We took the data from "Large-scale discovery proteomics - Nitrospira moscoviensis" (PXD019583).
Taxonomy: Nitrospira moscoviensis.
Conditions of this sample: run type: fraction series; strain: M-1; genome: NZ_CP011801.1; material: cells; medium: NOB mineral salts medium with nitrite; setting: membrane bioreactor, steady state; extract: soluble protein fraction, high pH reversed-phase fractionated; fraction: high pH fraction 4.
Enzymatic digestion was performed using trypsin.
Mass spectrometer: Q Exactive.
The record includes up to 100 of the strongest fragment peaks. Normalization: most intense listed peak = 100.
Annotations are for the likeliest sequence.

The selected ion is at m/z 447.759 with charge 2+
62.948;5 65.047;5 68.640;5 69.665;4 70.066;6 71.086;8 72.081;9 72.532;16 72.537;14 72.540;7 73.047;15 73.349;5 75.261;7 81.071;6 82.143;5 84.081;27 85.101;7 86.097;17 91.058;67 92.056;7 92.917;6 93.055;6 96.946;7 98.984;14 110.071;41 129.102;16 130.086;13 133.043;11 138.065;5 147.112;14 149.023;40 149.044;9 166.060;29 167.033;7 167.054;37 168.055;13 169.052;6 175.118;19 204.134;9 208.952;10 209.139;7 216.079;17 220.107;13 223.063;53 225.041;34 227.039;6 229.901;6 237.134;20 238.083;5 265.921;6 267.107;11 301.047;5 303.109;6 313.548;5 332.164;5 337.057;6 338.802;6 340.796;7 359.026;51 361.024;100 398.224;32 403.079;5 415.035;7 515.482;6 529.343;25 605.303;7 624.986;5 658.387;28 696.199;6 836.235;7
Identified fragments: 175.118 [y1 +R], 529.343 [y4 +LIQ], 658.387 [y5 +E], 398.224 [y6^2 +H], 237.134 [b2 +VH], 209.139 [a2], 72.081 [V immonium], 86.097 [L/I immonium], 110.071 [H immonium]
Plausible peptides:
1. VHELIQR | good
Modified residues: none
Formula: C39H67N13O11
Bonds covered: 4 of 6
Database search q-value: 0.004
From protein: Phosphate acyltransferase (plsX, A0A0K2G901)
Location: 318-324
Observed mass: 893.503 Da
Residues the ladder does not order: L4-Q6